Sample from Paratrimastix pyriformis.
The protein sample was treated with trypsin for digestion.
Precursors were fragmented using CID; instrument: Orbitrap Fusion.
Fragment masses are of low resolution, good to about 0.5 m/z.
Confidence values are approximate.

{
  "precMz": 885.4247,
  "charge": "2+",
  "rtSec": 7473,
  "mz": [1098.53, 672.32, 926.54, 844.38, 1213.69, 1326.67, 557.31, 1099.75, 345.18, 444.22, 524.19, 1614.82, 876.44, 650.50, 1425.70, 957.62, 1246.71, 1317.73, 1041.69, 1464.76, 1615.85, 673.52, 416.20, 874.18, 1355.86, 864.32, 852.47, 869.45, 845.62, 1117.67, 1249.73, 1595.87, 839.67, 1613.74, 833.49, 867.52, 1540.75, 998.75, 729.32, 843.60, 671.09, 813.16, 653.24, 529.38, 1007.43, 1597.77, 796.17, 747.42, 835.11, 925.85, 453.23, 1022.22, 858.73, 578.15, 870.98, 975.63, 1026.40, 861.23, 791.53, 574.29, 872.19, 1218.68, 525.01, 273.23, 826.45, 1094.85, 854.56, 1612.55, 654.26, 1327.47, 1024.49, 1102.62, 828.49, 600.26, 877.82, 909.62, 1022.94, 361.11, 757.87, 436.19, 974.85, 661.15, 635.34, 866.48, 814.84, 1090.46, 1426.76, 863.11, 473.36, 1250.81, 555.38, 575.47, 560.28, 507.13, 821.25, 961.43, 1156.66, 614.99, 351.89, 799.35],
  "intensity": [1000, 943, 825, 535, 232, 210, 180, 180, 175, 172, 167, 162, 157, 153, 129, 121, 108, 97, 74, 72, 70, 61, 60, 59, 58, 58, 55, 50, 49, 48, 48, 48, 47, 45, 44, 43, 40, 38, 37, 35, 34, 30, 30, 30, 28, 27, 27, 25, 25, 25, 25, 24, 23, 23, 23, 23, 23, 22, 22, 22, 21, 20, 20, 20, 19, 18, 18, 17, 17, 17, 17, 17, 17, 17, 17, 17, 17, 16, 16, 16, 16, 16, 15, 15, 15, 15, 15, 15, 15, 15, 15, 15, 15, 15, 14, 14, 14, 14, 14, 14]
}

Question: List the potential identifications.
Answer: (+229.16)-DVIDGDLC(+57.02)EAFMR - 0.99

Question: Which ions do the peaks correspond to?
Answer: y9 at 1098.53, b4 at 672.32, y7 at 926.54, b6 at 844.38, y10 at 1213.69, y11 at 1326.67, b3 at 557.31, b1 at 345.18, b2 at 444.22, y4 at 524.19, precursor-H2O(2+) at 876.44, y12 at 1425.70, b7 at 957.62, b9 at 1246.71, b10 at 1317.73, y8 at 1041.69, b11 at 1464.76, a2 at 416.20, b8 at 1117.67, b12 at 1595.87, b5 at 729.32, y5 at 653.24, a3 at 529.38, y3 at 453.23, a9 at 1218.68, y4 M+1 at 525.01, y11 M+1 at 1327.47, y12 M+1 at 1426.76